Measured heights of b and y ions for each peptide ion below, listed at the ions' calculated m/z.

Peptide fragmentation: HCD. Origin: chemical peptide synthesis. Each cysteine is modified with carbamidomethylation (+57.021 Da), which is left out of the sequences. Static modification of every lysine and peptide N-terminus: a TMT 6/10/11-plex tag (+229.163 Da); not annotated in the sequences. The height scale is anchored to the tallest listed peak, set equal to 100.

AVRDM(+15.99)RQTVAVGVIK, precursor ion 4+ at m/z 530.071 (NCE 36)
245.184 <8> = y2++
278.692 <2> = b3++
336.206 <10> = b4++
376.276 <100> = y1
401.887 <4> = b8+++
434.910 <10> = b9+++
458.589 <25> = b10+++
489.360 <96> = y2
491.612 <21> = b11+++
510.619 <29> = b12+++
543.642 <12> = b13+++
581.336 <2> = b14+++
588.428 <10> = y3
602.327 <2> = b8++
645.450 <44> = y4
651.861 <4> = b9++
671.404 <4> = b4
687.380 <8> = b10++
736.914 <4> = b11++
744.518 <6> = y5
765.425 <15> = b12++
814.959 <4> = b13++

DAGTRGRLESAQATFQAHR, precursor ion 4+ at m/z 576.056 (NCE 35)
175.119 <88> = y1
345.197 <75> = b1
383.215 <25> = y3
395.889 <12> = b9+++
491.265 <38> = b12+++
511.274 <38> = y4
514.944 <25> = b13+++
548.627 <25> = b14+++
640.336 <25> = b16+++
653.009 <100> = y18+++
658.342 <50> = y5
664.015 <12> = b17+++
759.390 <25> = y6
830.427 <25> = y7

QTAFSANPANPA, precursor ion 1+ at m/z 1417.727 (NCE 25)
187.108 <3> = y2
301.151 <4> = y3
469.241 <10> = y5
530.314 <11> = b3
583.283 <4> = y6
677.382 <23> = b4
764.414 <19> = b5
835.451 <32> = b6
949.494 <100> = b7
1046.547 <3> = b8
1117.584 <17> = b9
1231.627 <41> = b10

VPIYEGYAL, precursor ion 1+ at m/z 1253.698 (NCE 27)
329.239 <100> = b1
426.291 <5> = b2
539.375 <34> = b3
552.266 <2> = y5
702.439 <30> = b4
715.330 <8> = y6
831.481 <51> = b5
888.503 <23> = b6
925.467 <72> = y8
1051.566 <49> = b7
1122.603 <43> = b8